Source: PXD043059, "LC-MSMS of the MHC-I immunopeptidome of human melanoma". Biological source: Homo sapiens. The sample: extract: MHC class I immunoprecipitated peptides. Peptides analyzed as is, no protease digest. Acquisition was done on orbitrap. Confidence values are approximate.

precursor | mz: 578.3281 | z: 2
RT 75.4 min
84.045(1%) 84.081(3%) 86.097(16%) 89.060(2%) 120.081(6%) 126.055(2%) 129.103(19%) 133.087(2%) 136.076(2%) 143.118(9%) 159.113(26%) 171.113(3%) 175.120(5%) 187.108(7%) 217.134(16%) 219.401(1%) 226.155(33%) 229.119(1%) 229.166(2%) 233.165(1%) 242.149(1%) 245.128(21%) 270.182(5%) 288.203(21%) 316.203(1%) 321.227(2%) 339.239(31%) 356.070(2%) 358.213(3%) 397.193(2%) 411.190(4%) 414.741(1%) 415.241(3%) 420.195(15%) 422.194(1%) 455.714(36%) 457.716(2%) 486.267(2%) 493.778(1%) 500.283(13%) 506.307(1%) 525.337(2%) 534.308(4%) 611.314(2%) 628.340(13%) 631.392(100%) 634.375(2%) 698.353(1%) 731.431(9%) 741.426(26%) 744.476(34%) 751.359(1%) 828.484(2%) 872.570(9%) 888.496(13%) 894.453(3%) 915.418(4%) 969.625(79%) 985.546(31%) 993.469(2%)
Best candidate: AVPFIQPDLR (0.99)
PTMs: none; Formula: C54H86N14O14; Calculated mass: 1154.6448 Da; Precursor mass error: -2.7 ppm; Bonds covered: 7 of 9; From protein: WASH complex subunit 1 (WASHC1, A8K0Z3); Residues the ladder does not order: A1-V2, P7-D8
Peaks accounted for: 84.045 imm(Q-NH3), 86.097 imm(L/I), 120.081 imm(F), 143.118 a2, 171.113 b2, 175.120 y1, 288.203 y2, 358.213 int. PFI, 500.283 y4, 611.314 y5-NH3, 628.340 y5, 698.353 int. PFIQPD, 741.426 y6, 888.496 y7, 985.546 y8